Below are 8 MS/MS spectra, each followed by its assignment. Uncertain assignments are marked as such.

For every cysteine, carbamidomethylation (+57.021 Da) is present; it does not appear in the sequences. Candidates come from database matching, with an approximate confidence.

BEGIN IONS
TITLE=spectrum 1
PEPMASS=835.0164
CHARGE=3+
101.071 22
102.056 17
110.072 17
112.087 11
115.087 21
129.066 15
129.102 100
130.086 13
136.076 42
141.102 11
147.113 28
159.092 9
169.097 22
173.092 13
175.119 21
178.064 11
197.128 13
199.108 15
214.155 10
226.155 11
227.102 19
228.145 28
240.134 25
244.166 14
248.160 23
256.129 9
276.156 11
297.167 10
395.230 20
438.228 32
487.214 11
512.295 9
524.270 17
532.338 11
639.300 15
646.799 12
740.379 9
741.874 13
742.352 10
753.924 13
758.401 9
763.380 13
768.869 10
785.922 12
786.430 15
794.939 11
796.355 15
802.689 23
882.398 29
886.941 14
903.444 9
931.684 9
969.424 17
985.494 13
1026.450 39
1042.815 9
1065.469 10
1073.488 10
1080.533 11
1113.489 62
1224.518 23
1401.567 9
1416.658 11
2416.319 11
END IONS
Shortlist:
* RAS[Phospho]SKGGGGYTCQSGSGWDEFTK	medium
* RASS[Phospho]KGGGGYTCQSGSGWDEFTK	very low
Same sequence; the site is what is uncertain.
Protein match: Desmoplakin (DSP, P15924)
Residues: 163-185
Taxon: Homo sapiens
Fragment assignments (first sequence): 101.071 (imm(Q)) | 102.056 (imm(E)) | 112.087 (imm(R-NH3)) | 129.102 (y1-H2O) | 130.086 (y1-NH3) | 136.076 (imm(Y)) | 147.113 (y1) | 159.092 (imm(W)) | 228.145 (b2) | 248.160 (y2) | 297.167 (b3-H3PO4) | 395.230 (y3) | 512.295 (b5-H3PO4) | 524.270 (y4) | 639.300 (y5) | 646.799 (b13-H3PO4^2) | 740.379 (b9-H3PO4) | 882.398 (y7) | 903.444 (b10-H3PO4) | 969.424 (y8) | 1026.450 (y9) | 1113.489 (y10) | 1224.518 (y11-NH3) | 1401.567 (y12)

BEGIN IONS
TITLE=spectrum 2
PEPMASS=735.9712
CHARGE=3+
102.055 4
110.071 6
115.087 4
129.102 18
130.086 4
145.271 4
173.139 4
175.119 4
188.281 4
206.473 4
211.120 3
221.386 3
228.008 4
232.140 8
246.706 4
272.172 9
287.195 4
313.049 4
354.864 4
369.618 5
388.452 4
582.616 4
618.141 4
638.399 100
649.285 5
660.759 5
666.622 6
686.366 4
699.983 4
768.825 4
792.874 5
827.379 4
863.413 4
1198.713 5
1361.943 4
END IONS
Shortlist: no confident match

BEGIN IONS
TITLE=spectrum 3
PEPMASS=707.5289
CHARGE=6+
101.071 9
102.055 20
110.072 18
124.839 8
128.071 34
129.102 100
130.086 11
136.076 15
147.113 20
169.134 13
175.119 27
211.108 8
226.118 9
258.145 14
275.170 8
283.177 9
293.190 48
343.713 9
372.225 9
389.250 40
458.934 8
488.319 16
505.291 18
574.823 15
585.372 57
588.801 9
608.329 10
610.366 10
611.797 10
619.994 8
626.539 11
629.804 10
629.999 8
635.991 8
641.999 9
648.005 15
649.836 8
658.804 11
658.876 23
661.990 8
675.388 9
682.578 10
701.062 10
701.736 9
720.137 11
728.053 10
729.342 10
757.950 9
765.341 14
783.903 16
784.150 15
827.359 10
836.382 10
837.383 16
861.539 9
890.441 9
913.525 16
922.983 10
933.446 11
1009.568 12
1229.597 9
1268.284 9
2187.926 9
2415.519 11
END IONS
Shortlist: unassigned

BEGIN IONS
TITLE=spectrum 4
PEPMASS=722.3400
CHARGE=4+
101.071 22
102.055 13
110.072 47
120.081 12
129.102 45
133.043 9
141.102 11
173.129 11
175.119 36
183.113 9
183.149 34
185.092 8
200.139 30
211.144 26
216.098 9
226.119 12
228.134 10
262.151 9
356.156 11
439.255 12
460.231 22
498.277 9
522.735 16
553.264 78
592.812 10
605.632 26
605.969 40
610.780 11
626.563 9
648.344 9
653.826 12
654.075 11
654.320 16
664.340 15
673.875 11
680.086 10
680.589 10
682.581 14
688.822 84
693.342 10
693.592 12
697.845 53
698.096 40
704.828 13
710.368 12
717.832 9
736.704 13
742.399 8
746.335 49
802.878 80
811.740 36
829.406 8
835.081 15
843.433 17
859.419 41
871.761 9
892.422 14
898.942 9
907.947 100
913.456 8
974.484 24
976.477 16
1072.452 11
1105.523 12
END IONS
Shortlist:
* ASQS[Phospho]PQKQHPLLDGVDGECPFPSRR	medium
* AS[Phospho]QSPQKQHPLLDGVDGECPFPSRR	very low
Same sequence; the site is what is uncertain.
Protein match: DISP complex protein LRCH3 (LRCH3, Q96II8)
Residues: 513-537
Taxon: Homo sapiens
Fragment assignments (first sequence): 101.071 (imm(Q)) | 102.055 (imm(E)) | 110.072 (imm(H)) | 120.081 (imm(F)) | 133.043 (imm(C(cam))) | 175.119 (y1) | 183.149 (int PL-CO) | 185.092 (int PS) | 211.144 (int PL) | 216.098 (int SQ) | 226.119 (int PQ) | 356.156 (b4-H3PO4) | 439.255 (int PLLD) | 460.231 (y7^2) | 498.277 (y4-NH3) | 553.264 (y9^2) | 592.812 (b11-H3PO4^2) | 605.632 (y16^3) | 605.969 (y16^3 13C) | 610.780 (y10^2) | 688.822 (y12^2) | 697.845 (p-H3PO4^4) | 698.096 (p-H3PO4^4 13C) | 717.832 (p-H2O^4) | 736.704 (y19^3) | 742.399 (y6-NH3) | 746.335 (y13^2) | 802.878 (y14^2) | 811.740 (y21^3) | 859.419 (y15^2) | 898.942 (y16-H2O^2) | 907.947 (y16^2) | 974.484 (b9-H3PO4) | 976.477 (y17^2) | 1072.452 (b9) | 1105.523 (y9)

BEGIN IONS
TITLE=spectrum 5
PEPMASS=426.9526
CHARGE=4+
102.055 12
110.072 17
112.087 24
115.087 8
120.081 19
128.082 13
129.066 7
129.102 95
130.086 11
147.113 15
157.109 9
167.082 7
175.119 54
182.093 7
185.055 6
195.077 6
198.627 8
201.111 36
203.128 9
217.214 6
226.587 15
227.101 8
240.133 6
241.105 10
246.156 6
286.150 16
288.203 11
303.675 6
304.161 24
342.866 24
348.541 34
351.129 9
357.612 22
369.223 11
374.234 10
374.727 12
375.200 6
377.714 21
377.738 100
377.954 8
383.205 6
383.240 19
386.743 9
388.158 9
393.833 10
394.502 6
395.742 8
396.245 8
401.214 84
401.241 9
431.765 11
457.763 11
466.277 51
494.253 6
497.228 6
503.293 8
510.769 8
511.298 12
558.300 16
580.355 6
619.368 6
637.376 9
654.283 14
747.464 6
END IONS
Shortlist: unknown

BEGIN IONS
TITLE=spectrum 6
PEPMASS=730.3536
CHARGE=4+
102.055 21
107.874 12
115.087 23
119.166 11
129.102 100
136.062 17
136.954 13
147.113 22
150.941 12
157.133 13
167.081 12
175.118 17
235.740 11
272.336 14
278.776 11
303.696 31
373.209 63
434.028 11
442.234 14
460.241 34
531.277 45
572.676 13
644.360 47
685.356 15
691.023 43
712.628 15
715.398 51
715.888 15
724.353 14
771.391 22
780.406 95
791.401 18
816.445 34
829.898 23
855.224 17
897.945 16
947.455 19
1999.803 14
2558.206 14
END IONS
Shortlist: unknown

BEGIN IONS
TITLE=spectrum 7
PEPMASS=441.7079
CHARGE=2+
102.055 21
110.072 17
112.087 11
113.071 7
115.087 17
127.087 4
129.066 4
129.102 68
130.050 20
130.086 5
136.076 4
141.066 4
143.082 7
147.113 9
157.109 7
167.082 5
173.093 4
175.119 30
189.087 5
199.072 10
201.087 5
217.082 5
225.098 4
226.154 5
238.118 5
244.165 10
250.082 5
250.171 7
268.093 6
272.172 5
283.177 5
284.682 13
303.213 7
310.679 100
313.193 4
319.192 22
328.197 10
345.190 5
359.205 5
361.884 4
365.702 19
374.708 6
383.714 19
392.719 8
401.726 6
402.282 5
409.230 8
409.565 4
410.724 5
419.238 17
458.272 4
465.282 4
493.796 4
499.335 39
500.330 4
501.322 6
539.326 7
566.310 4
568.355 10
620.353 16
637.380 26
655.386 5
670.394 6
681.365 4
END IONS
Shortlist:
* [Acetyl]-SSS[Phospho]PVKR	fairly high
Modifications: acetylation on the N-terminus and phosphorylation on S3
Mass error: +0.5 ppm
Bond coverage: 6 of 6
Protein match: Transaldolase (TALDO1, P37837)
Residues: 2-8
Taxon: Homo sapiens
Fragment assignments: 102.055 (a1) | 112.087 (imm(R-NH3)) | 130.050 (b1) | 157.109 (y1-H2O) | 175.119 (y1) | 189.087 (a2) | 199.072 (b2-H2O) | 217.082 (b2) | 250.171 (y4^2) | 284.682 (y5-H3PO4^2) | 303.213 (y2) | 328.197 (y6-H3PO4^2) | 392.719 (p-H3PO4^2) | 402.282 (y3) | 499.335 (y4) | 500.330 (y4 13C) | 568.355 (y5-H3PO4) | 655.386 (y6-H3PO4)

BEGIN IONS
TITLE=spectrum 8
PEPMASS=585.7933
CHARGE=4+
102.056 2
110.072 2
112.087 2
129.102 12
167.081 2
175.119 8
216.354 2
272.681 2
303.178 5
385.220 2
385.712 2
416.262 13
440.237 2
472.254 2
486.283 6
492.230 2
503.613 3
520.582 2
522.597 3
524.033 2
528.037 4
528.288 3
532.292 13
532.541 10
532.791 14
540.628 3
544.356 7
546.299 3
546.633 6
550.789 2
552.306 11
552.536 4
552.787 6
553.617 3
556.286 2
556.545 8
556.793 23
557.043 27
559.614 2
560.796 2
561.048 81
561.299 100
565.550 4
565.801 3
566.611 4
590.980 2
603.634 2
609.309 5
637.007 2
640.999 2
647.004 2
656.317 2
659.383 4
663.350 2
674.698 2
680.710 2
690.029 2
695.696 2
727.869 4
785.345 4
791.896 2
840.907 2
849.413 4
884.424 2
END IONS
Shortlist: none found

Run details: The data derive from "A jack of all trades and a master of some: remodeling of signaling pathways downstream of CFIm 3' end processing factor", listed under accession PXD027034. Species of origin: Homo sapiens. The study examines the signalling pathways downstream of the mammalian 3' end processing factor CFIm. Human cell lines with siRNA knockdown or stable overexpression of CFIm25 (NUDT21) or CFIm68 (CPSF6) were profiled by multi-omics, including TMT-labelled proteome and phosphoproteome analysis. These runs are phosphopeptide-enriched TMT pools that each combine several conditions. Note that the instrument was Q Exactive HF.